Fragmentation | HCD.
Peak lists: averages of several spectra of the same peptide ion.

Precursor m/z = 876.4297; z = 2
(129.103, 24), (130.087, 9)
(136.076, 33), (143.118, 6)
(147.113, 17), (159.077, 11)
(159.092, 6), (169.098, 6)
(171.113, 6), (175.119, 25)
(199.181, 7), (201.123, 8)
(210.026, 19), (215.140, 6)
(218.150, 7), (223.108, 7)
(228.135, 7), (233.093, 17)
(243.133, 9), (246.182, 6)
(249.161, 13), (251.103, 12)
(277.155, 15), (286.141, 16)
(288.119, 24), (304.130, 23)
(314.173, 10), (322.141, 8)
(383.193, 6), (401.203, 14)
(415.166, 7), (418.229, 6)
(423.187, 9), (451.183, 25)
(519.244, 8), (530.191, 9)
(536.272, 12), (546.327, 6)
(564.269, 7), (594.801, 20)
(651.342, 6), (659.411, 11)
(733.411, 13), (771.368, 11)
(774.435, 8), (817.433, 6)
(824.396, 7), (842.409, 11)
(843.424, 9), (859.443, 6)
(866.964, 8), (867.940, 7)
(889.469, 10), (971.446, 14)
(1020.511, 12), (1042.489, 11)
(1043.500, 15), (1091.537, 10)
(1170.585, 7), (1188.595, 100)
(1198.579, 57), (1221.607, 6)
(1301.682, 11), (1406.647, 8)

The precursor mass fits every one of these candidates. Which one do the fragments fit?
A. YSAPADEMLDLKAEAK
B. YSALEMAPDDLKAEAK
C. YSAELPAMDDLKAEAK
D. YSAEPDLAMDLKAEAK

YSAELPAMDDLKAEAK, choice C.

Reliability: secure
What each peak is: y1 = 147.113 | y2 = 218.150 | y4 = 418.229 | y5 = 546.327 | y6 = 659.411 | y7 = 774.435 | y8 = 889.469 | y9 = 1020.511 | y10 = 1091.537 | y11 = 1188.595 | y11^2+ = 594.801 | y12 = 1301.682 | y12^2+ = 651.342 | b2 = 251.103 | b3 = 322.141 | b4 = 451.183 | b5 = 564.269 | y1-18 = 129.103 | y1-17 = 130.087 | y2-17 = 201.123 | y4-17 = 401.203 | y11-18 = 1170.585 | b2-18 = 233.093 | b3-18 = 304.130 | a2 = 223.108 | a4 = 423.187 | a5 = 536.272 | internal-SA = 159.077 | internal-PA = 169.098 | internal-EL-28 = 215.140 | internal-EL = 243.133 | internal-SAE = 288.119 | internal-AEL = 314.173 | internal-PAMD = 415.166 | internal-PAMDD = 530.191 | Y immonium = 136.076